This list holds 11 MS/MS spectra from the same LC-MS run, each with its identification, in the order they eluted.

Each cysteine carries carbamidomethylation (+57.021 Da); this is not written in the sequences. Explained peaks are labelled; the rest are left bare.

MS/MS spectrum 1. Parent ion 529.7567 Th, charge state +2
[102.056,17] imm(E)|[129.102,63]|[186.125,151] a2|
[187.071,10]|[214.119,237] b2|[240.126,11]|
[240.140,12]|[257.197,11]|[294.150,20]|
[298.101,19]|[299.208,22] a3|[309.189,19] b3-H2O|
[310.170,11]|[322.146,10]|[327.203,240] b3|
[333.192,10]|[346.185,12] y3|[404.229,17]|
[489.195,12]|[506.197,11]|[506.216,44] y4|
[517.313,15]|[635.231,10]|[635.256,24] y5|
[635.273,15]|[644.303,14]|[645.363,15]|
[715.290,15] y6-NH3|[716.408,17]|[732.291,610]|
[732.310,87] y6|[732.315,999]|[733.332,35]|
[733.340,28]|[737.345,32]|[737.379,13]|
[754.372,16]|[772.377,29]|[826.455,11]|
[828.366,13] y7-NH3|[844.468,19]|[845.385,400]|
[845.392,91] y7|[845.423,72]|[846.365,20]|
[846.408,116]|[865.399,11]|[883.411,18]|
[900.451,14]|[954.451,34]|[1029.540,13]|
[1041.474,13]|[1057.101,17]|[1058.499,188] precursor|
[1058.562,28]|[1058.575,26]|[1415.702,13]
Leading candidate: NVLPECGNR
ID confidence: very high
Alternative assignments: none

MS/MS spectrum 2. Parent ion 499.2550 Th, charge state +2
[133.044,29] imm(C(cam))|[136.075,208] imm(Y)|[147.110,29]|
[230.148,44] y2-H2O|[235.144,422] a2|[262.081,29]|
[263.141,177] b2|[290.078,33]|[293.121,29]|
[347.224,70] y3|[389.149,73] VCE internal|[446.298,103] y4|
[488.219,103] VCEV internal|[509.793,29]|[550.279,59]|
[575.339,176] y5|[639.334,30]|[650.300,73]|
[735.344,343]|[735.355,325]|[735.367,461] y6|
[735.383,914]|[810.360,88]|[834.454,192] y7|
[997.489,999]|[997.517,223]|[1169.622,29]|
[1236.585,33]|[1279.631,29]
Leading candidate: YVCEVVTK
ID confidence: very high
Alternative assignments: none

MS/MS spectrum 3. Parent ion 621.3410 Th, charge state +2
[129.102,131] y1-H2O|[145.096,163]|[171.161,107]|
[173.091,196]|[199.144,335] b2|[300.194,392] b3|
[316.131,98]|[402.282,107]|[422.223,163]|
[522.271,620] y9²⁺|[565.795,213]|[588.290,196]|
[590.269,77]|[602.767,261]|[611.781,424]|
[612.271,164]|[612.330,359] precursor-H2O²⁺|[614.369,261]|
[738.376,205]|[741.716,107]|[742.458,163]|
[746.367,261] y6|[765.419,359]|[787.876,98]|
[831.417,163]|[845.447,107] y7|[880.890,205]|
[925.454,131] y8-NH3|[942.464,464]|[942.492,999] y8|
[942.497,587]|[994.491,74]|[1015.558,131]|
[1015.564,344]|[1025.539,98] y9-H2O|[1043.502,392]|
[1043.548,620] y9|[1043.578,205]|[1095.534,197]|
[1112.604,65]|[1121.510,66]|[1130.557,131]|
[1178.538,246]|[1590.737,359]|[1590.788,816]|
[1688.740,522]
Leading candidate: VVTPVNEQVEK
ID confidence: high
Alternative assignments: none

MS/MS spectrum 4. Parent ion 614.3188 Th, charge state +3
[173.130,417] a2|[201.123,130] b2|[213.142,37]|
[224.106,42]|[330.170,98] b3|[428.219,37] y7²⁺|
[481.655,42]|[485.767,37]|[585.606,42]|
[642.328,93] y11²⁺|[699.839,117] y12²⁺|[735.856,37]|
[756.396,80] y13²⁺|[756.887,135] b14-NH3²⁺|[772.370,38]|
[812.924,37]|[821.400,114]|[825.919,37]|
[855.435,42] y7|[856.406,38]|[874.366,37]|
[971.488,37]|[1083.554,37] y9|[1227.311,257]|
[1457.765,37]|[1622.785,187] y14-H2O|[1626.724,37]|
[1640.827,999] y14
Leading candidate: TVELDSLLDDKATQHR
ID confidence: high
Alternative assignments: none

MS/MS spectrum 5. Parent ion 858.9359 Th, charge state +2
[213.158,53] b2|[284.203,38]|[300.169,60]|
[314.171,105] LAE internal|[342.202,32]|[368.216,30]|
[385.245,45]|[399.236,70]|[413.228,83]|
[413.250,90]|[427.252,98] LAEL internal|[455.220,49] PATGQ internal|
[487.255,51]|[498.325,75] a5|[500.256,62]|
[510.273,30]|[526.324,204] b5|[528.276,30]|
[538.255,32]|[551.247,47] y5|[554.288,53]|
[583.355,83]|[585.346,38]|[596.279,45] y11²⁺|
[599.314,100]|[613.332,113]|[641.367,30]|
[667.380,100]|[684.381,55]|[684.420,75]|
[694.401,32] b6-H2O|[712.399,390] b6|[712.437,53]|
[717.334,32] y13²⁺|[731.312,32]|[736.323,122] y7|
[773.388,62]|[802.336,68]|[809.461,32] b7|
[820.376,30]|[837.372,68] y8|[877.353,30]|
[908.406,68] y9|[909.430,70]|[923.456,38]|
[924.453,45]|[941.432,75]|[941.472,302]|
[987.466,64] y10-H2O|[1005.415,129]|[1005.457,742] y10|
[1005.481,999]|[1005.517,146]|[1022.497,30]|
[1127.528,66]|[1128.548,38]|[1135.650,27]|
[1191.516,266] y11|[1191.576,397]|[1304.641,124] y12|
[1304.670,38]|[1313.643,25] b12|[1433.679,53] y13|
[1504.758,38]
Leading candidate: VLAELWPATGQM[Oxidation]EAGK
ID confidence: very high
Alternative assignments: none

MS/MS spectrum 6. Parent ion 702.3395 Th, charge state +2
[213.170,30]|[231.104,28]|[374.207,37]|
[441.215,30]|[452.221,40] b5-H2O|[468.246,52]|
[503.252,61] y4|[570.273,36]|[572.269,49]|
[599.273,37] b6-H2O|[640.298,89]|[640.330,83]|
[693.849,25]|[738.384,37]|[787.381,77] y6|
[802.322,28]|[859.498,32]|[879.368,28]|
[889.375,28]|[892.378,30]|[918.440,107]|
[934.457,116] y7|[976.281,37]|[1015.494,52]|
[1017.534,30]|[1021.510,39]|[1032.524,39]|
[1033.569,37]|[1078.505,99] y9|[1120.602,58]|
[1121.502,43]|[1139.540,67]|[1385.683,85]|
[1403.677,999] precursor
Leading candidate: [Gln->pyro-Glu]-QTIGSFFHEQAR
ID confidence: high
Alternative assignments: none

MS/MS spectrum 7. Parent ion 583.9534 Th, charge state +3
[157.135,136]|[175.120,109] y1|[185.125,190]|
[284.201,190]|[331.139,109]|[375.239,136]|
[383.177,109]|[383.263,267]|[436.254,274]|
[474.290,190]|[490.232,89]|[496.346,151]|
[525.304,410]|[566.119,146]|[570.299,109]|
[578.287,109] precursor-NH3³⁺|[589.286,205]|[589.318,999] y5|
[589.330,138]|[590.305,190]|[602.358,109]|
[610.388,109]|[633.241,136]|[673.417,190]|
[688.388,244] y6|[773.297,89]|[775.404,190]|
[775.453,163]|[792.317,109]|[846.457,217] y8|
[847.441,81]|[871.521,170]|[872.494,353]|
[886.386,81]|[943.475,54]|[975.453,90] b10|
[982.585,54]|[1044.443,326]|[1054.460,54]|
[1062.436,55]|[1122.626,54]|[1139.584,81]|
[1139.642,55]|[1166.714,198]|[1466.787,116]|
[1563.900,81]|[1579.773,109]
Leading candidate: GNMCGIASLASVPM[Oxidation]VAR
ID confidence: high
Alternative assignments: none

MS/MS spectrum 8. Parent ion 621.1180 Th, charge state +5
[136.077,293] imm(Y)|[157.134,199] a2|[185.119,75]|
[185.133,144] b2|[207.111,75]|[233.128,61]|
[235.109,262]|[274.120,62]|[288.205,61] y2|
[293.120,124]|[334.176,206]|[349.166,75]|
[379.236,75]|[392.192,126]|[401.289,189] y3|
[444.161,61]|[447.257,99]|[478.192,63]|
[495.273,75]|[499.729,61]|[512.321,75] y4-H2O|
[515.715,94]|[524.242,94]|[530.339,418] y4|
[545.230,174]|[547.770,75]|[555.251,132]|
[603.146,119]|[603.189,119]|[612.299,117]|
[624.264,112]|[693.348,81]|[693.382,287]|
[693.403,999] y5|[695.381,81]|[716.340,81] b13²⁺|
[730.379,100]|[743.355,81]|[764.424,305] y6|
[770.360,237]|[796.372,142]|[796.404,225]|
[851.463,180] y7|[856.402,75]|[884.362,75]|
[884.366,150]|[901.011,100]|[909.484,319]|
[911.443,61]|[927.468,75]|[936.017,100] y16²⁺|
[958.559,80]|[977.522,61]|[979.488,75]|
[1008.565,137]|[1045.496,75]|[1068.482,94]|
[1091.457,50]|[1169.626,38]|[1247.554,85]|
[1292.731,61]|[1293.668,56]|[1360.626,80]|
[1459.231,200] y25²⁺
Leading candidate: AIGTDRDPQNYAEIHKEVVNSAYEIIR
ID confidence: high
Alternative assignments: none

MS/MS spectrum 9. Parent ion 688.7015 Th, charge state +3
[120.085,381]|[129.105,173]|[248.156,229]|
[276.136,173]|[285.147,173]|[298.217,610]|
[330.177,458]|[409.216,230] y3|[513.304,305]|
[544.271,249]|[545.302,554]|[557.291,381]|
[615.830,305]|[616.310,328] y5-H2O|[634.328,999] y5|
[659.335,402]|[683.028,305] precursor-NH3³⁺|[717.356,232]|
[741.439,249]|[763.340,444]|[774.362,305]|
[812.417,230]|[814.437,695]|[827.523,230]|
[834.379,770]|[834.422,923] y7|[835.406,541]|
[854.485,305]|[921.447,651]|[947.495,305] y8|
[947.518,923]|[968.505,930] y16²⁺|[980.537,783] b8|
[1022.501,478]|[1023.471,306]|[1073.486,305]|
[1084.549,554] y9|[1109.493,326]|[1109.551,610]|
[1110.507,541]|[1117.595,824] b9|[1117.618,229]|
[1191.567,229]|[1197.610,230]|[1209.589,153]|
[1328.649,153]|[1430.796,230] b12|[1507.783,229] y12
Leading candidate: KTDLVYFLHIAEPQFSR
ID confidence: high
Alternative assignments: none

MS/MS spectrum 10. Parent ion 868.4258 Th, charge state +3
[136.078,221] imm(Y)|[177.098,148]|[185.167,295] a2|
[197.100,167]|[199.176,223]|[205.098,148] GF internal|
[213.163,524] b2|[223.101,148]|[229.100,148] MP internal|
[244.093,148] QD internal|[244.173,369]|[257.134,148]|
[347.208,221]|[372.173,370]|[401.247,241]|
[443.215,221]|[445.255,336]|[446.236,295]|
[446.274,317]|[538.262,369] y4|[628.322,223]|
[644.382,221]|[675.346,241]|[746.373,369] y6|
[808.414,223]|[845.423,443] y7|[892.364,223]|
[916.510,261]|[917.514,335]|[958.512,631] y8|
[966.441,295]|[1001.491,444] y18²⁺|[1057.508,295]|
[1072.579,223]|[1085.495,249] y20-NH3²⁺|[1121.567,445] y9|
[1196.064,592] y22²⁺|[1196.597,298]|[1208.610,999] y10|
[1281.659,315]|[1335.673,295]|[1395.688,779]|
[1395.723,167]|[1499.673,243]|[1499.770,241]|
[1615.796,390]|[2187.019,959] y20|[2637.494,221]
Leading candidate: IVGFGQATSQDGYASYIVAHYMPK
ID confidence: high
Alternative assignments: none

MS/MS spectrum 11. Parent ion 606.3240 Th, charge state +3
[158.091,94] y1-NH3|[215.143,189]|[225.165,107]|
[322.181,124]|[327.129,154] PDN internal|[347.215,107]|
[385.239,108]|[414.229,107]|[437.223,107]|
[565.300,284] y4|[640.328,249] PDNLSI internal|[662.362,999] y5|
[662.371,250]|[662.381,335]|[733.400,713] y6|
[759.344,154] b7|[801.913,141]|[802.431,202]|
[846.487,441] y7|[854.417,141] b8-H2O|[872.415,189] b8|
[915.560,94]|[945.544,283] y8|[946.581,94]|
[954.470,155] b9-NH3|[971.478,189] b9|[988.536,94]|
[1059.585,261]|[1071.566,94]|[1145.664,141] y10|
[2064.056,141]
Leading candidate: MTPDNLSIVLAPNLYR
ID confidence: high
Alternative assignments: none

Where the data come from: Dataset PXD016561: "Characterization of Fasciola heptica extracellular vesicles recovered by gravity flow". In terms of species, the sample is from Fasciola hepatica. Digestion of the proteins employed trypsin.